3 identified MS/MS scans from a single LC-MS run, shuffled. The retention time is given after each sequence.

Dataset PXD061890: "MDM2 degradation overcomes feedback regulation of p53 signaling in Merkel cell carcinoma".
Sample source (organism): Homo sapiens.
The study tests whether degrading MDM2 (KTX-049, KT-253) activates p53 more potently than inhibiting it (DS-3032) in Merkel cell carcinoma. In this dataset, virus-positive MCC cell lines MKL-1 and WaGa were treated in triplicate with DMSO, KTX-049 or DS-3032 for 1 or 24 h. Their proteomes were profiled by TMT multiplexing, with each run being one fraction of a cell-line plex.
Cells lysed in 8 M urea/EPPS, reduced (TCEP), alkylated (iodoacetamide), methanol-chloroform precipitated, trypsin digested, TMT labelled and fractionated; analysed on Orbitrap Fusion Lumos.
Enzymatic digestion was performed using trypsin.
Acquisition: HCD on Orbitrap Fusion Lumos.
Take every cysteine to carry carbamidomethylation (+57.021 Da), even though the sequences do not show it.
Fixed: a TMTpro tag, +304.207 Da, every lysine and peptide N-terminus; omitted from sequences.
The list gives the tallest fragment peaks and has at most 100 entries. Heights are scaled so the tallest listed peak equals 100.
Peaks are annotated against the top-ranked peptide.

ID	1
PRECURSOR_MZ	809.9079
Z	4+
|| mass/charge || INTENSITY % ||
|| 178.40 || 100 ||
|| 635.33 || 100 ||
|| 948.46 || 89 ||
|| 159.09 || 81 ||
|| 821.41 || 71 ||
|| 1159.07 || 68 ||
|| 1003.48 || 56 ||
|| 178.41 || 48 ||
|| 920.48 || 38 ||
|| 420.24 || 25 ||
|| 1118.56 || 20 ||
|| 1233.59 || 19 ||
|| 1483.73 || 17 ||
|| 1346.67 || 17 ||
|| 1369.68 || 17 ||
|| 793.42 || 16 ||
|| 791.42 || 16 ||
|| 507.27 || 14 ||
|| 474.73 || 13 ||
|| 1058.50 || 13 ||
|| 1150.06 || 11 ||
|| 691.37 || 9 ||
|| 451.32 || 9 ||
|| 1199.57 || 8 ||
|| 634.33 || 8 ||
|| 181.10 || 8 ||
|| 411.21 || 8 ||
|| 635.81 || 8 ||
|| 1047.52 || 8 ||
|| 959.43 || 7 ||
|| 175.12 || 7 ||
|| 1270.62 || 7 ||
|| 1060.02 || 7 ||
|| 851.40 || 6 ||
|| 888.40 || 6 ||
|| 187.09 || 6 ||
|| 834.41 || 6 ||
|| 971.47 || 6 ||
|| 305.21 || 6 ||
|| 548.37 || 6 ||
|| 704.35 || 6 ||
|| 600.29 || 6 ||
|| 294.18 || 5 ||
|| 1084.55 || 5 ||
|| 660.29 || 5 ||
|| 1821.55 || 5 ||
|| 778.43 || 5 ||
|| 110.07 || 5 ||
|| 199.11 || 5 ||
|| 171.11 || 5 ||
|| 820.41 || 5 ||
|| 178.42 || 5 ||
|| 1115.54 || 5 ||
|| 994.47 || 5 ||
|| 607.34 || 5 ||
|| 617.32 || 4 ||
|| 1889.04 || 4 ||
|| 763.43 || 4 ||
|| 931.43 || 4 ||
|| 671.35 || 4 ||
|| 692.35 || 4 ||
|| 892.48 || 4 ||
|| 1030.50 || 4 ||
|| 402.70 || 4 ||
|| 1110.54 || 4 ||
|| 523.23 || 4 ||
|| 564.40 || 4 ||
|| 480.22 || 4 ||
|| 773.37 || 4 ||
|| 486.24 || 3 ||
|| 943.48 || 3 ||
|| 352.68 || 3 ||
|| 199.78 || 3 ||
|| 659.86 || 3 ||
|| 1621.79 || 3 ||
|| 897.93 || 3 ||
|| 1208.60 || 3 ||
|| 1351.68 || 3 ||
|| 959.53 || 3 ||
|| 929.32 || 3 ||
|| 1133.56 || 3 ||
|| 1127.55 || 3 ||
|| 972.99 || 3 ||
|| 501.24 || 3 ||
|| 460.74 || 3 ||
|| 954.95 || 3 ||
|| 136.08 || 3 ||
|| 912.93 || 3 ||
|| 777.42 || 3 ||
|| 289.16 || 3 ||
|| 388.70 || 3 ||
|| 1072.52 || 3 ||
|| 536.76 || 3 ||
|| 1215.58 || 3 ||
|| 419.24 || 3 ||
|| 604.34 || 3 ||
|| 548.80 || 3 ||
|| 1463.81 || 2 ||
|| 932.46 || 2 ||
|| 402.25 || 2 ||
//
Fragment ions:
110.07	imm H
159.09	imm W
171.11	AV internal
175.12	y1
181.10	PT-H2O internal
199.11	PT internal
289.16	y2
305.21	tag ion
402.25	y3
420.24	b1
474.73	y8 2+
501.24	SQWV internal
507.27	b2
523.23	PNSSH internal
604.34	y5
607.34	a3
617.32	b3-H2O
635.33	b3
660.29	PNSSHH internal
691.37	y6
793.42	a4
821.41	b4
851.40	y7
892.48	a5
897.93	y16 2+
920.48	b5
931.43	y8-NH3
948.46	y8
954.95	y17 2+
994.47	y18-H2O 2+
1003.48	y18 2+
1030.50	y9-NH3
1047.52	y9
1110.54	y20 2+
1150.06	y21-H2O 2+
1159.07	y21 2+
1208.60	y22 2+
1215.58	y11-H2O
1233.59	y11
1346.67	y12
1483.73	y13
Rank 1: N[Deamidated]SQWVPTLPNSSHHLDAVPCSTTINR
Posterior probability: 99%
Elution time: 41.1 minutes

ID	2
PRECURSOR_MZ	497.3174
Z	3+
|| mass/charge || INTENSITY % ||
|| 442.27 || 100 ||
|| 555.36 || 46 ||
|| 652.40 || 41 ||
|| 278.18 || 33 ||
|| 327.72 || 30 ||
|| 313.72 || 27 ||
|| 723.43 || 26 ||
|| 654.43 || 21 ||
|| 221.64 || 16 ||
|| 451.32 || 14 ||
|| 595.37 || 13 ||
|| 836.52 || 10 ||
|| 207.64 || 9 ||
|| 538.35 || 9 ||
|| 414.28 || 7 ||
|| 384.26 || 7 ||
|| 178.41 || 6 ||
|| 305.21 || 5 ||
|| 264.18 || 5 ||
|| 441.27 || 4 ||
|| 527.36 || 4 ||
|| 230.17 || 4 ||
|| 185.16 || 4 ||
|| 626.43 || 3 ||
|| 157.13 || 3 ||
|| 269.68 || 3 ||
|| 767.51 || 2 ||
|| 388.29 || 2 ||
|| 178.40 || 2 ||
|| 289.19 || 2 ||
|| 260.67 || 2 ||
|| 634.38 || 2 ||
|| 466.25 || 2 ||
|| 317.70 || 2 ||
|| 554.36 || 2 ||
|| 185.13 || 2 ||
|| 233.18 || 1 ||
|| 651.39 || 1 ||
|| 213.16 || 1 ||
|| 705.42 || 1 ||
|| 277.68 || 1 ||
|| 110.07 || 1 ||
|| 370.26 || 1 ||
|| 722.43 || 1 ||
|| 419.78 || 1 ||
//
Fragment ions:
110.07	imm H
157.13	LA-CO internal
185.13	LA internal
185.16	LV-CO internal
213.16	LV internal
221.64	b1 2+
260.67	y2-H2O 2+
269.68	y2 2+
278.18	b2 2+
289.19	y3-H2O 2+
305.21	tag ion
317.70	y4-H2O 2+
327.72	b3 2+
384.26	b4 2+
414.28	a1
419.78	b5 2+
442.27	b1
451.32	y1
527.36	a2
538.35	y2
555.36	b2
595.37	y3
626.43	a3
634.38	y4-H2O
652.40	y4
654.43	b3
705.42	y5-H2O
723.43	y5
767.51	b4
836.52	y6
Rank 1: HLVLAGGSK
Posterior probability: 99%
Elution time: 16.5 minutes

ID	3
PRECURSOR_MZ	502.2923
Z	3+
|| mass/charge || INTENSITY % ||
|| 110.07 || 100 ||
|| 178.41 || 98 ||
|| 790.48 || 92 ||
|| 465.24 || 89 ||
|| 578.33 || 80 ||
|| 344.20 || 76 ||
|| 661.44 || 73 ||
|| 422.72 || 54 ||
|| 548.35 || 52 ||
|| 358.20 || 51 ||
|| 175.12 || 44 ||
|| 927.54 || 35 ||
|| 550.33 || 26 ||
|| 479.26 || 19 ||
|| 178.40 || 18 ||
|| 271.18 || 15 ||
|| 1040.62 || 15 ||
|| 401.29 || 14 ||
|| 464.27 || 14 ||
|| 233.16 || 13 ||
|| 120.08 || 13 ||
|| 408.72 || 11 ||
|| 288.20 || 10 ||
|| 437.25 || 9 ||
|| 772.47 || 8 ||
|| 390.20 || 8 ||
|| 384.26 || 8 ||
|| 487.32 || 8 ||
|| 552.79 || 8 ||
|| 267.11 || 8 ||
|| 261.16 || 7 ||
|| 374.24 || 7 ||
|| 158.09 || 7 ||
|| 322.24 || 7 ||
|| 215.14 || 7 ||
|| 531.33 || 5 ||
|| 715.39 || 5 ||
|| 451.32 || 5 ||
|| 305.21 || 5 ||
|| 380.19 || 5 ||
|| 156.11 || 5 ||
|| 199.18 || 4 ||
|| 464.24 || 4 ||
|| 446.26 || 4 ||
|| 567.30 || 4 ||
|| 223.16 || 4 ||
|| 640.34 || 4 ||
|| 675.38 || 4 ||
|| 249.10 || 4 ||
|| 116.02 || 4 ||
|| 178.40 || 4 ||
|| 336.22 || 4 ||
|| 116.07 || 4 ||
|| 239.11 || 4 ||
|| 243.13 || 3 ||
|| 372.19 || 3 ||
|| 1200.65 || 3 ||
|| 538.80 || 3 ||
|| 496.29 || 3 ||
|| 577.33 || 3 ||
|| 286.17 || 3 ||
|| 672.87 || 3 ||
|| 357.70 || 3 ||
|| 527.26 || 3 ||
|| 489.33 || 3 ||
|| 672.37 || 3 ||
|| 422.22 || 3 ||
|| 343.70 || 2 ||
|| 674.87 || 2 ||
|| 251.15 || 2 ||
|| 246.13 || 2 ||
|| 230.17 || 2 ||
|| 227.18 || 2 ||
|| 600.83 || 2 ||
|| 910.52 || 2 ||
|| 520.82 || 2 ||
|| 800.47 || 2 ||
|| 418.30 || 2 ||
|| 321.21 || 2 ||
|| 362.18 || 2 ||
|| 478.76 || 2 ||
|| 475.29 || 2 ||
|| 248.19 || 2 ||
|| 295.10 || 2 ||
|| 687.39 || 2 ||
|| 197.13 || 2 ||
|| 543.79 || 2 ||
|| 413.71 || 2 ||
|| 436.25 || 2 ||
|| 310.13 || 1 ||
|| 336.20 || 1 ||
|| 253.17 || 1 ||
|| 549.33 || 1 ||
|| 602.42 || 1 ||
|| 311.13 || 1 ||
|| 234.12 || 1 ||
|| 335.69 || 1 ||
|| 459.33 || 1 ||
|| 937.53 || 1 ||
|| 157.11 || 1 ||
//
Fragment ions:
110.07	imm H
120.08	imm F
157.11	y1-H2O
158.09	y1-NH3
175.12	y1
199.18	LL-CO internal
215.14	EI-CO internal
223.16	LH-CO internal
227.18	LL internal
233.16	IF-CO internal
239.11	HE-CO internal
243.13	EI internal
249.10	HE-H2O internal
251.15	LH internal
261.16	IF internal
267.11	HE internal
271.18	y2-NH3
288.20	y2
305.21	tag ion
358.20	b3 2+
362.18	LHE-H2O internal
372.19	EIF-H2O internal
380.19	LHE internal
384.26	y3-NH3
390.20	EIF internal
401.29	y3
413.71	b4-H2O 2+
422.72	b4 2+
437.25	a1
464.27	y7 2+
465.24	b1
479.26	b5 2+
496.29	parent-H2O 3+
520.82	y8 2+
527.26	HEIF internal
531.33	y4-NH3
543.79	b6-H2O 2+
548.35	y4
550.33	a2
552.79	b6 2+
578.33	b2
661.44	y5
687.39	a3
715.39	b3
772.47	y6-H2O
790.48	y6
910.52	y7-NH3
927.54	y7
1040.62	y8
Rank 1: CLHEIFLLR
Posterior probability: 99%
Elution time: 50.8 minutes